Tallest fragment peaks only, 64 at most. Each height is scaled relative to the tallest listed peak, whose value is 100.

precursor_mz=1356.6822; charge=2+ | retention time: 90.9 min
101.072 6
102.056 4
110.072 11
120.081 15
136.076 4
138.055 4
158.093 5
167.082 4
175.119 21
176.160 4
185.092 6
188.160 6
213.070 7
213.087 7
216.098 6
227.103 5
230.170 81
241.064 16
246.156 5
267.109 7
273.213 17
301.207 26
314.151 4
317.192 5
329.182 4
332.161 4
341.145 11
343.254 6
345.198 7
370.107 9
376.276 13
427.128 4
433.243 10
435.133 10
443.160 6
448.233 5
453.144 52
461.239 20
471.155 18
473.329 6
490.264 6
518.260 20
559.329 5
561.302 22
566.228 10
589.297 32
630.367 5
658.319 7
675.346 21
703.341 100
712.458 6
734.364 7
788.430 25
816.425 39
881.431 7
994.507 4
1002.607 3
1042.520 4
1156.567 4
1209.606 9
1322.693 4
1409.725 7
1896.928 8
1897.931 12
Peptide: (tmt)-AC(cam)GANLPENFSISQIFSQAMAAR (confidence 99%)
Modified residues: a TMT 6/10/11-plex tag on the N-terminus and carbamidomethylation on C2 | Calculated monoisotopic mass: 2711.3362 Da | Precursor error: +5.0 ppm | Matched intensity: 69% | Cleavages seen: 18 of 22 | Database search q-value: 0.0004 | Protein match: Bifunctional epoxide hydrolase 2 (Ephx2, P34914) | Residues: 77-99 | Taxon: Mus musculus
Peak annotations: [(703.341, "b5"), (230.170, "tag ion"), (816.425, "b6"), (589.297, "b4"), (301.207, "b1"), (788.430, "a6"), (561.302, "a4"), (675.346, "a5"), (175.119, "y1"), (518.260, "b3"), (461.239, "b2"), (273.213, "a1"), (120.081, "imm. F"), (1897.931, "y17 iso1"), (341.145, "int(PEN)"), (433.243, "a2"), (1209.606, "y11"), (1896.928, "y17"), (734.364, "y7"), (1409.725, "y13"), (881.431, "y8"), (490.264, "a3"), (216.098, "int(SQ)"), (101.072, "imm. Q"), (317.192, "y3"), (227.103, "int(PE)"), (246.156, "y2"), (448.233, "y4"), (158.093, "y1-NH3"), (1042.520, "b8"), (1156.567, "b9"), (329.182, "int(ISQ)"), (1322.693, "y12"), (994.507, "y9"), (102.056, "imm. E")]

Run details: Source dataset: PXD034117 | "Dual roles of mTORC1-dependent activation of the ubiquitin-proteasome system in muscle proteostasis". Sample organism: Mus musculus. Conditions of this sample: material: skeletal muscle. The enzyme used for digestion was trypsin. The peptides were measured on Q Exactive HF.